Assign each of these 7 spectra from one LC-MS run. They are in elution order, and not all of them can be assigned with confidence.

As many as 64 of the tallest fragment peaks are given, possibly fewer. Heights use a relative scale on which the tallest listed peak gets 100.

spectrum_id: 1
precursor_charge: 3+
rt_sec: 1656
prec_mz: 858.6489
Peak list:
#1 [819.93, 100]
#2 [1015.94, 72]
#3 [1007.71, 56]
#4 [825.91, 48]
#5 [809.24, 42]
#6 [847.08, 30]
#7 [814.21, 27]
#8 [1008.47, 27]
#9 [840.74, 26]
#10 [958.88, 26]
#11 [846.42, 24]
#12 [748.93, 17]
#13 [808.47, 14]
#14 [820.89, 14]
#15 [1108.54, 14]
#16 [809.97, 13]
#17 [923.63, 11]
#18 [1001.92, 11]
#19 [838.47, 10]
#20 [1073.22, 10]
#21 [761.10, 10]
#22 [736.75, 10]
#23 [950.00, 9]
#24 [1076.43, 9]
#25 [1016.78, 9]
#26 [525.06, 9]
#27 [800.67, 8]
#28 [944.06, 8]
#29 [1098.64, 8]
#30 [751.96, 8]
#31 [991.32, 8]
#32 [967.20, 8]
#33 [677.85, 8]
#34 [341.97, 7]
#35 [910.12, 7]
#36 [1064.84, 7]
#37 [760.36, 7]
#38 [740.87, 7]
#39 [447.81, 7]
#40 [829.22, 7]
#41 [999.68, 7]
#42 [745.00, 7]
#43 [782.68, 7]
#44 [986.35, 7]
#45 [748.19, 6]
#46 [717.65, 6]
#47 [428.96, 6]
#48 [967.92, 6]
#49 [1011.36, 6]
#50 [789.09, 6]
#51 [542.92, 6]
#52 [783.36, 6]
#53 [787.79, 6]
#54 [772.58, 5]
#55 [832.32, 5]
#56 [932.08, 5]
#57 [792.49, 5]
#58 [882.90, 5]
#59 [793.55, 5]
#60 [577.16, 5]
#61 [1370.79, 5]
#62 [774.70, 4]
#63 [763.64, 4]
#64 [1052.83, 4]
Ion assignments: y8++ at 447.81 | y13++ at 774.70 | y15++ at 923.63 | y17++ at 1007.71 | y18++ at 1064.84 | y19++ at 1108.54 | b14++ at 840.74 | y14-H3PO4++ at 809.24 | y17-H3PO4++ at 958.88 | y18-H3PO4++ at 1015.94 | b18-H2O++ at 1011.36 | precursor-H3PO4+++ at 825.91
Candidates:
  QTESNPAMS(ph)NS(ph)DEESNGTMKEK [0.50]
  QTESNPAMS(ph)NSDEES(ph)NGTMKEK [0.20]
  QTESNPAMS(ph)NSDEESNGT(ph)MKEK [0.15]

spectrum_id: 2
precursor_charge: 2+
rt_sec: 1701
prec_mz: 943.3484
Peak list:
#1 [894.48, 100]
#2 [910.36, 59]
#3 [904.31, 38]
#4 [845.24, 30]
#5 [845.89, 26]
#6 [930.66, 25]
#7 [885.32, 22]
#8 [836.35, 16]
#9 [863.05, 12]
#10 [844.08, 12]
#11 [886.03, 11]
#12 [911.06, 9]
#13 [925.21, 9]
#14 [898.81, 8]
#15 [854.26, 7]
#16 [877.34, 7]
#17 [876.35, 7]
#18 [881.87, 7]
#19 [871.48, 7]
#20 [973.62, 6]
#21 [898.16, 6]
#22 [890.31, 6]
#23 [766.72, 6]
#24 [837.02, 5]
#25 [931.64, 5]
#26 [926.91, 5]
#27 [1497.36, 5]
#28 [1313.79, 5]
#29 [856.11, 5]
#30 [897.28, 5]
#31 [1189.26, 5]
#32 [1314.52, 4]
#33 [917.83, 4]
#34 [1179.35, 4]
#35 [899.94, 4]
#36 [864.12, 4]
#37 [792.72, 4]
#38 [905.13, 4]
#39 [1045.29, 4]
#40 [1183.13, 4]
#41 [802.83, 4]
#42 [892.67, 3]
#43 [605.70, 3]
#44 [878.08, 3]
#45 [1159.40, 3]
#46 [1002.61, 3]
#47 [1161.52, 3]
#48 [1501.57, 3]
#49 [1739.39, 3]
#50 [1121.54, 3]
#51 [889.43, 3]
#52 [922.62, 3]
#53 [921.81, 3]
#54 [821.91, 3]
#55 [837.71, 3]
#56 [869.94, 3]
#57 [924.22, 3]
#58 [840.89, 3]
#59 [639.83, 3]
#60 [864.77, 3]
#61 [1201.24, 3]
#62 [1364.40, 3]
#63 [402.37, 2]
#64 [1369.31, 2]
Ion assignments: y7 at 863.05 | y9 at 1159.40 | b4 at 402.37 | b13 at 1497.36 | y7-H2O at 845.24 | y13-H3PO4 at 1501.57 | b8-H2O at 876.35 | b8-NH3 at 877.34 | b9-H3PO4 at 925.21 | b12-H2O at 1364.40 | precursor-H3PO4++ at 894.48 | y7 isotope at 864.12
Candidates:
  SAKDS(ph)ASS(ph)EEETDLEK [0.60]
  SAKDSAS(ph)S(ph)EEETDLEK [0.20]
  SAKDS(ph)AS(ph)SEEETDLEK [0.05]

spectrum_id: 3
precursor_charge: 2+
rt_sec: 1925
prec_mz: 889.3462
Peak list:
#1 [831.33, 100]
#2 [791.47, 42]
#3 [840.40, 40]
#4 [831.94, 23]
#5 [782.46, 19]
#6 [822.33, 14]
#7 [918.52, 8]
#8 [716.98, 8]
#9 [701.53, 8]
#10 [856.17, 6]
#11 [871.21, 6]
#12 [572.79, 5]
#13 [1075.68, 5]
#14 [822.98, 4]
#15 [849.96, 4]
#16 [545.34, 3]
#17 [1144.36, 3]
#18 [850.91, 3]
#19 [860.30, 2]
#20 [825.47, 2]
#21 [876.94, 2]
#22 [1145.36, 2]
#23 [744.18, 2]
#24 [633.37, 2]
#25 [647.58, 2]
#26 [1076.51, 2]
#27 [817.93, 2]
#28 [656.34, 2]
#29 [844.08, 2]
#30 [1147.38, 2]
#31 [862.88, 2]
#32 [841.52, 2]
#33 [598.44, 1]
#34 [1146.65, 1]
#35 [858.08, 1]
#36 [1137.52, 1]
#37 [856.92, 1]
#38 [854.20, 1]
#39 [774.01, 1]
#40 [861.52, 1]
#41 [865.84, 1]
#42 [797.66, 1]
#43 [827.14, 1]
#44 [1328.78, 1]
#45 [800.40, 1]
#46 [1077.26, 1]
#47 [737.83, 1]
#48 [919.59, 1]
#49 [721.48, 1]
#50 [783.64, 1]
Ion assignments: y4 at 545.34 | y6 at 701.53 | y8 at 918.52 | y10++ at 572.79 | b7 at 860.30 | b6-H3PO4 at 633.37 | precursor-H3PO4++ at 840.40 | y8 isotope at 919.59
Candidates:
  (pyro)-QTS(ph)SS(ph)PEGC(cam)GVEIKR [0.40]
  (pyro)-QTSS(ph)S(ph)PEGC(cam)GVEIKR [0.35]
  (pyro)-QT(ph)SSS(ph)PEGC(cam)GVEIKR [0.15]

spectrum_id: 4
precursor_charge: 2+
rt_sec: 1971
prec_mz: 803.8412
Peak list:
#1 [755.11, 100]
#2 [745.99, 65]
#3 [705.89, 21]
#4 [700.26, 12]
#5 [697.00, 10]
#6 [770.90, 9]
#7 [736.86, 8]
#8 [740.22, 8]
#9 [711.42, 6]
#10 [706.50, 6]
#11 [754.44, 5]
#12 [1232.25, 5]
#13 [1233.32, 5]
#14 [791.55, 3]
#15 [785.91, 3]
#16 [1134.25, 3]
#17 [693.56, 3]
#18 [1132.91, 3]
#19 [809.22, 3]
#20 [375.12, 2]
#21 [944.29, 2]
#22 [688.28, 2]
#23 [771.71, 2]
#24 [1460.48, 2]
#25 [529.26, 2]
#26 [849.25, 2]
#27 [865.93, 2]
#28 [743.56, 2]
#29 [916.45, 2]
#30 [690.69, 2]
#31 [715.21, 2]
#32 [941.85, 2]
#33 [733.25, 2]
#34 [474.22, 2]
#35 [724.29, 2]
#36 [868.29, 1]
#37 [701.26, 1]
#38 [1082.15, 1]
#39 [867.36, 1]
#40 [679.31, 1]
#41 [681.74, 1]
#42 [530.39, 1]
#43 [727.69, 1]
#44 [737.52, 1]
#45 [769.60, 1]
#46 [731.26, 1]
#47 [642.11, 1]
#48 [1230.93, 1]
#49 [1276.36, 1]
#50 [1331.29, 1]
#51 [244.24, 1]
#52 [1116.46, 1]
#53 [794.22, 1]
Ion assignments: y3 at 375.12 | y4 at 474.22 | y6 at 700.26 | b6 at 740.22 | b10 at 1232.25 | b12 at 1460.48 | b5-H3PO4 at 529.26 | b7-H3PO4 at 809.22 | b10-H3PO4 at 1134.25 | precursor-H3PO4++ at 755.11 | y6 isotope at 701.26
Candidates:
  RSSS(ph)ELS(ph)PEVVEK [0.75]
  RSS(ph)SELS(ph)PEVVEK [0.25]

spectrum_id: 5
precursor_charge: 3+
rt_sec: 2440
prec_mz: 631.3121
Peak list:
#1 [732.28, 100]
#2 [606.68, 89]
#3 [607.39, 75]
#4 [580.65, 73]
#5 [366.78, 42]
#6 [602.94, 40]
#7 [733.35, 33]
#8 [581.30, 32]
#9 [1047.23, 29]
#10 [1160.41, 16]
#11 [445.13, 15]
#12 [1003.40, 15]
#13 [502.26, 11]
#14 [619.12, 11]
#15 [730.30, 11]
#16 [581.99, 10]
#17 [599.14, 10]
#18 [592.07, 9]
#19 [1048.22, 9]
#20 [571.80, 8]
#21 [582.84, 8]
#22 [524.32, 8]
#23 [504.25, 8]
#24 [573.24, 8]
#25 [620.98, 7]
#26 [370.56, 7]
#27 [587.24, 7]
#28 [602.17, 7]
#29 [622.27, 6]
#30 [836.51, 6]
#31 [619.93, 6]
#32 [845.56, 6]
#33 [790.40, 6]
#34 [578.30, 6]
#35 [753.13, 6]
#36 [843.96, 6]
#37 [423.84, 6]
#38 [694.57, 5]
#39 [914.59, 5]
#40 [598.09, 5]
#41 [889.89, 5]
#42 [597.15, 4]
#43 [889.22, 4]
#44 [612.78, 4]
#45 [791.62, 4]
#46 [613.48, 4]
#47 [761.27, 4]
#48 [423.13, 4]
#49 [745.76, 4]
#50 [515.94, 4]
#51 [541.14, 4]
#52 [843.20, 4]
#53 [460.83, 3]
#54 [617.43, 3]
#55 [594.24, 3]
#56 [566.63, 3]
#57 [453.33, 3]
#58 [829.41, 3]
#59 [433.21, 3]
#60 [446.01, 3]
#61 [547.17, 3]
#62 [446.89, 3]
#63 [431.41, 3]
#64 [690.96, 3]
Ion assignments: y4 at 433.21 | y5 at 504.25 | y7 at 732.28 | y7++ at 366.78 | y8++ at 423.13 | y16++ at 889.89 | b7 at 790.40 | b9 at 1047.23 | b10 at 1160.41 | b13++ at 730.30 | b4-H2O at 502.26 | b10++ or y11++ at 580.65 | b9 isotope at 1048.22
Candidates:
  LYNENVGEQLPMASQAK [0.90]
Matched intensity: 37%
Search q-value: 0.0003
Order not fixed by the main ion series: Y2-G7, E8-Q9, P11-M12, S14-K17

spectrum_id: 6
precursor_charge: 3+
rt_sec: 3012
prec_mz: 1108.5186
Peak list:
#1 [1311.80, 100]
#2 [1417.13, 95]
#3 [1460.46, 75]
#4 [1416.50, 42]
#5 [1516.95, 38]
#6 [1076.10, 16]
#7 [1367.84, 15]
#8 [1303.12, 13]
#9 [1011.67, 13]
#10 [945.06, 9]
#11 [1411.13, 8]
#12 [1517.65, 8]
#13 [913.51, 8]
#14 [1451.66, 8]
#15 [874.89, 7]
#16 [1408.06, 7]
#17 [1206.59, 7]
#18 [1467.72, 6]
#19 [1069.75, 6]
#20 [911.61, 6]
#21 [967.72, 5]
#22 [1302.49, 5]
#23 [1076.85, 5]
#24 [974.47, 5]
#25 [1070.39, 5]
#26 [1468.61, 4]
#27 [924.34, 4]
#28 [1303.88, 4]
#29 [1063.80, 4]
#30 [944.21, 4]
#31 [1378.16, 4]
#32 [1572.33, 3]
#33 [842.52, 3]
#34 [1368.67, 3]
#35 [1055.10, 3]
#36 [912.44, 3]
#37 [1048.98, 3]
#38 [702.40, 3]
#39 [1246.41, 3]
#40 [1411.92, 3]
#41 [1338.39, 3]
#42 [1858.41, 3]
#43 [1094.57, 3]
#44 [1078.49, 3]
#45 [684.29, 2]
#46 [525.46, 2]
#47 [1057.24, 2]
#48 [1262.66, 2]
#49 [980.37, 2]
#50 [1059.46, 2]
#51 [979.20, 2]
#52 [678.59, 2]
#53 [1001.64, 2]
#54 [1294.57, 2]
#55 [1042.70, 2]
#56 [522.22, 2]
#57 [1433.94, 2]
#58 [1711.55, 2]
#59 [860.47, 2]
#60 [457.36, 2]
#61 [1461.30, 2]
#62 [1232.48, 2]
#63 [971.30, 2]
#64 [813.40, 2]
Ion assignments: y8 at 911.61 | y17++ at 924.34 | y19++ at 1055.10 | y22++ at 1206.59 | y24++ at 1311.80 | y26++ at 1417.13 | y26+++ at 945.06 | y27++ at 1460.46 | y28++ at 1516.95 | y28+++ at 1011.67 | b6 at 702.40 | y4-NH3 at 522.22 | y8-H3PO4 at 813.40 | y24-H3PO4++ at 1262.66 | y26-H3PO4++ at 1367.84 | y27-H3PO4++ at 1411.13 | y28-H3PO4++ at 1467.72 | b6-H2O at 684.29 | precursor-H3PO4+++ at 1076.10
Candidates:
  YQISPIPLSSETC(cam)TSNVSSFVDSPTSKS(ph)PK [0.40]
  YQISPIPLSSETC(cam)TSNVSSFVDS(ph)PTSKSPK [0.30]
  YQISPIPLSSETC(cam)TSNVSSFVDSPTS(ph)KSPK [0.10]

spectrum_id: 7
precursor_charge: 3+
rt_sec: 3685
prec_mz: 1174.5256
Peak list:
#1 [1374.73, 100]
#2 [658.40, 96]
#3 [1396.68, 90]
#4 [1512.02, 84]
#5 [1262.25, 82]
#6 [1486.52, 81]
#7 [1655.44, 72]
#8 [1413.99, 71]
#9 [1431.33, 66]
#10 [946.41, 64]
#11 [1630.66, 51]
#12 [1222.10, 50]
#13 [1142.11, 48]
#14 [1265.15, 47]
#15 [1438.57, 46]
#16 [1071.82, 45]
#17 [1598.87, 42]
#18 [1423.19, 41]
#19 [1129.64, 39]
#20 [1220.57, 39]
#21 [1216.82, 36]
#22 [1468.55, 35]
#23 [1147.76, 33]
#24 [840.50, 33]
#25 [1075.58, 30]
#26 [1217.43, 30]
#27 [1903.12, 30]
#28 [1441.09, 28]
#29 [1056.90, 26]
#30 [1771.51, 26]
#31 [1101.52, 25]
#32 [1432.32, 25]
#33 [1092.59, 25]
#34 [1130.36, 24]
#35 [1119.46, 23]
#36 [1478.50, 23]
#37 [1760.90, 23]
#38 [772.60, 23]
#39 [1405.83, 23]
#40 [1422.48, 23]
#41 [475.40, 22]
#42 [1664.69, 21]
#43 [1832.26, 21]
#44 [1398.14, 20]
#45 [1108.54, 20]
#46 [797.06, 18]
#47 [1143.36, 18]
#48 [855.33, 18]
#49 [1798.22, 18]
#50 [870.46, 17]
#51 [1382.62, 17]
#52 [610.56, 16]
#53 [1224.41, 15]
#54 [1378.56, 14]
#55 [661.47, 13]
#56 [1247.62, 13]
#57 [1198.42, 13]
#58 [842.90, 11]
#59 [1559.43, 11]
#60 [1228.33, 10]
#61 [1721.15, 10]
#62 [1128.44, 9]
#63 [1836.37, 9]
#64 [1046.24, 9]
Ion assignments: y4 at 661.47 | y12++ at 797.06 | y13++ at 870.46 | y17++ at 1071.82 | y19++ at 1198.42 | b12 at 1224.41 | b21++ at 1130.36 | b25++ at 1374.73 | b26++ at 1431.33 | y24-H3PO4++ at 1396.68 | b26-H3PO4++ at 1382.62 | y9 or y20++ at 1262.25 | precursor-H3PO4+++ at 1142.11
Candidates:
  SQMDGLIPGVEPREMAAM(ox)C(cam)LGLAHS(ph)LS(ph)RYR [0.30]
  S(ph)QMDGLIPGVEPREMAAM(ox)C(cam)LGLAHSLS(ph)RYR [0.10]
  S(ph)QMDGLIPGVEPREMAAM(ox)C(cam)LGLAHS(ph)LSRYR [0.10]
  SQMDGLIPGVEPREMAAM(ox)C(cam)LGLAHS(ph)LSRY(ph)R [0.10]

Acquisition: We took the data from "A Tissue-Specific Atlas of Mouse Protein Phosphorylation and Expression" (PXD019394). The sample was prepared from Mus musculus. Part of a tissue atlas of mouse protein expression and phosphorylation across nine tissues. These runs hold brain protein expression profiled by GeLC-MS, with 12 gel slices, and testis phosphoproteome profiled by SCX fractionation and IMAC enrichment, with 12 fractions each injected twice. Sample conditions: run type: fraction series; material: testis; extract: phosphopeptides, SCX-IMAC enrichment; fraction: 6. Digestion protease: trypsin. Fragmentation was carried out by CID, with LTQ Orbitrap as the instrument. Fragments were measured at unit resolution, so match them within 0.5 m/z.